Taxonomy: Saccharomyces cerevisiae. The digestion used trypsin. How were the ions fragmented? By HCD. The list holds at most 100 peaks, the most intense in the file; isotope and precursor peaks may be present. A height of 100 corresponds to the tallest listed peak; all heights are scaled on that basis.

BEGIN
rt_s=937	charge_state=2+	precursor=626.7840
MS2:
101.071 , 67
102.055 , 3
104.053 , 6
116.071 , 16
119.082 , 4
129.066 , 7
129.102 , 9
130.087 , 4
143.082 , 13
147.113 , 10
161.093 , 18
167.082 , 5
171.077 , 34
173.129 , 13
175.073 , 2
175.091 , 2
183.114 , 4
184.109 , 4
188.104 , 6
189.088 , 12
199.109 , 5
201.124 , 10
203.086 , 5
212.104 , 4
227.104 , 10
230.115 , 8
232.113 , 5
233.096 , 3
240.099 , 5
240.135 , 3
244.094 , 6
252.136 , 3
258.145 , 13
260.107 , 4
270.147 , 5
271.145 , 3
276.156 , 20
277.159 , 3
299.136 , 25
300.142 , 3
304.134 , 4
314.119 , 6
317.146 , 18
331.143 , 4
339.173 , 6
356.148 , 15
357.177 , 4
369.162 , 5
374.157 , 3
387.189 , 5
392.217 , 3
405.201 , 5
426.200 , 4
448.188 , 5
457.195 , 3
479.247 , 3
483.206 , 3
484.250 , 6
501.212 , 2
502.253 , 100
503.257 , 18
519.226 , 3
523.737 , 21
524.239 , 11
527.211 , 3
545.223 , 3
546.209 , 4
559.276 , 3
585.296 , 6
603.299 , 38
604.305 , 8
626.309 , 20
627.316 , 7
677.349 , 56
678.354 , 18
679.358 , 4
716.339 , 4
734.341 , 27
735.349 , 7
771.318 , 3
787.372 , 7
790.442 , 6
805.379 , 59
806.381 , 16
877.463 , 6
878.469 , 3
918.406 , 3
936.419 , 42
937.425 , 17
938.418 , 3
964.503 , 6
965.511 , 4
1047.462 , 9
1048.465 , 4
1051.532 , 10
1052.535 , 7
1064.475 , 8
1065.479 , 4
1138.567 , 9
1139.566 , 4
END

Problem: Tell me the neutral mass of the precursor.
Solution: It comes to 1251.553 Da, via (m/z − 1.00728) × 2.

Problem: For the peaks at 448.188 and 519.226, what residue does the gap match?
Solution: Measured gap 71.038 versus residue mass 71.037: a match to alanine (A).

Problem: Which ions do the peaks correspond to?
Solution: 147.113 is y1 +K | 276.156 is y2 +E | 405.201 is y3 +E | 502.253 is y4 +P | 603.299 is y5 +T | 734.341 is y6 +M | 805.379 is y7 +A | 936.419 is y8 +M | 1064.475 is y9 +Q | 189.088 is b2 +ST | 317.146 is b3 +Q | 448.188 is b4 +M | 519.226 is b5 +A | 129.102 is y1-H2O | 130.087 is y1-NH3 | 258.145 is y2-H2O | 387.189 is y3-H2O | 787.372 is y7-H2O | 918.406 is y8-H2O | 523.737 is y9-H2O^2 | 171.077 is b2-H2O | 299.136 is b3-H2O | 501.212 is b5-H2O | 161.093 is a2 | 175.091 is MA-CO internal | 199.109 is TP internal | 203.086 is MA internal | 212.104 is TQ-H2O internal | 227.104 is PE internal | 230.115 is TQ internal | 232.113 is QM-CO internal | 233.096 is MT internal | 260.107 is QM internal | 304.134 is AMT internal | 331.143 is QMA internal | 356.148 is PEE internal | 457.195 is TPEE internal | 101.071 is Q immonium | 102.055 is E immonium | 104.053 is M immonium | 277.159 is y2+i | 300.142 is b3-H2O+i | 503.257 is y4+i | 524.239 is y9-H2O^2+i | 604.305 is y5+i | 735.349 is y6+i | 806.381 is y7+i | 937.425 is y8+i | 1065.479 is y9+i

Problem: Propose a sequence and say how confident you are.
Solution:
  STQMAMTPEEK (confidence 0.99)

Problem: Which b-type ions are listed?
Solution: b2, b3, b4 and b5.

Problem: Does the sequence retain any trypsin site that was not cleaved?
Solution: Zero.

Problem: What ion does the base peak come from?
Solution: The m/z 502.253 peak is y4, meaning the last 4 residues (PEEK), charge 1+.

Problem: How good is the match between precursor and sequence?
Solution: By calculation the m/z is 626.7810, which means an error of +4.7 ppm.